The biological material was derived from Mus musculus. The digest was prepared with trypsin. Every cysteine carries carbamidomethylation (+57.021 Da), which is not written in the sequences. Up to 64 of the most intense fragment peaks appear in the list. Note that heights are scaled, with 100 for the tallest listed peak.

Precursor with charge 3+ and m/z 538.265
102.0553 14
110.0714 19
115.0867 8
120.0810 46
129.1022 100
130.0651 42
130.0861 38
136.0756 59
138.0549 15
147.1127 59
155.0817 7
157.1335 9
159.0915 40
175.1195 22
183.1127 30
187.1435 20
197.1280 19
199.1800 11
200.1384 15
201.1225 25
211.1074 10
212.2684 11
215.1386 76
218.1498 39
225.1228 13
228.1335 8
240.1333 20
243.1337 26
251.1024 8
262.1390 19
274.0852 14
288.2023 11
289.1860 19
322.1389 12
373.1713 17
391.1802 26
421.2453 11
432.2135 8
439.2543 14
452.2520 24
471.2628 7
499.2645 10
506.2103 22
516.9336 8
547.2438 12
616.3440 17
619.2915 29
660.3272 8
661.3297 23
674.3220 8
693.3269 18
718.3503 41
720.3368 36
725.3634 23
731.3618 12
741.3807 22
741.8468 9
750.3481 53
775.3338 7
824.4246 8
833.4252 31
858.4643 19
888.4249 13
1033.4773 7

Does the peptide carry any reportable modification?
Yes, the following: oxidation on M7.

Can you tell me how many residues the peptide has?
Residues: 13.

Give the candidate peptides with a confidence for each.
- LNDRIEM[+15.9949]WSYAAK - 0.99

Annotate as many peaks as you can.
E immonium 102.06
y1-H2O 129.10
y1-NH3 130.09
Y immonium 136.08
y1 147.11
W immonium 159.09
a2 200.14
y2-NH3 201.12
b2-NH3 211.11
y2 218.15
b2 228.13
y3 289.19
internal-SYA 322.14
y4 452.25
b4 499.26
p-CH4SO 3+ 516.93
y11-CH4SO 2+ 661.33
y11 2+ 693.33
y12-CH4SO 2+ 718.35
y6 725.36
b6 741.38
y12-NH3 2+ 741.85
y12 2+ 750.35
b7-CH4SO 824.42
b7 888.42

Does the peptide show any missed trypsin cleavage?
1: after R4.

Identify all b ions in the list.
b2, b4, b6 and b7.

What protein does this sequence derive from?
Golgi apparatus protein 1 (Glg1, Q61543), residues 1108 to 1120.

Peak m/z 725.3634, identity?
At m/z 725.3634 the ion is y6, which denotes the last 6 residues (WSYAAK), charge 1+.